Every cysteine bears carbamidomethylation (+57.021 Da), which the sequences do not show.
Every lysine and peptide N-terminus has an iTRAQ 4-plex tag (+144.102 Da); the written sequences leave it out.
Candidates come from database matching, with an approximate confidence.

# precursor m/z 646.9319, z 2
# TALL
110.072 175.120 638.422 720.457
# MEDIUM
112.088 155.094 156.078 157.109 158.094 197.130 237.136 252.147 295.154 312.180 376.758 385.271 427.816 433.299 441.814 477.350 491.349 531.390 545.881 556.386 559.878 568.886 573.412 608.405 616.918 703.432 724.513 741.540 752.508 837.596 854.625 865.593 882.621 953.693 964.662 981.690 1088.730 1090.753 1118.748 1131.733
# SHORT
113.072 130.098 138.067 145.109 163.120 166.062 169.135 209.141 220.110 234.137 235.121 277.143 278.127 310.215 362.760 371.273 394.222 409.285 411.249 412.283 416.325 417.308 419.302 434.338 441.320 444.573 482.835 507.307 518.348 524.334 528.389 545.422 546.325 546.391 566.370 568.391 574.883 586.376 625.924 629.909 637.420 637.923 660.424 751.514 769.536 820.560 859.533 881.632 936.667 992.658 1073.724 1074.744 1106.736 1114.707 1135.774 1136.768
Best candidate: KRPVIVHR (high)
Monoisotopic mass: 1291.8444 Da
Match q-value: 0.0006
Source protein: Threonine--tRNA ligase 1, cytoplasmic (TARS1, P26639)
Protein positions: 584-591
Measured neutral mass: 1291.849 Da
Residues the ladder does not order: P3-V4
Fragment assignments: y1 = 175.12, y2 = 312.18, y3 = 411.25, y4 = 524.33, y6 = 720.46, b1 = 417.31, b2 = 573.41, b4 = 769.54, b4²⁺ = 385.27, b5 = 882.62, b5²⁺ = 441.81, b6 = 981.69, b6²⁺ = 491.35, b7 = 1118.75, b7²⁺ = 559.88, y1-H2O = 157.11, y1-NH3 = 158.09, y2-NH3 = 295.15, y3-NH3 = 394.22, y4-NH3 = 507.31, y6-NH3 = 703.43, y7-NH3 = 859.53, b2-NH3 = 556.39, b4-NH3 = 752.51, b4-NH3²⁺ = 376.76, b5-NH3 = 865.59, b5-NH3²⁺ = 433.30, b6-NH3 = 964.66, b6-NH3²⁺ = 482.84, a2 = 545.42, a4 = 741.54, a5 = 854.63, a6 = 953.69, a7 = 1090.75, parent-H2O²⁺ = 637.92, parent-NH3²⁺ = 638.42, internal-PV-CO = 169.14, internal-PV = 197.13, internal-VH-CO = 209.14, internal-VH = 237.14, internal-PVI = 310.22, internal-PVIV = 409.29, imm H = 110.07, imm R-NH3 = 112.09, cleaved tag = 145.11

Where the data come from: The sample originates from Homo sapiens. Experimental condition: strain: HCT116; material: cells; health: colorectal cancer; itraq mix: metastatic clone (116, 117) vs non-metastatic parent clone (114, 115). Digestion protease: trypsin. Instrument of acquisition: LTQ Orbitrap Velos.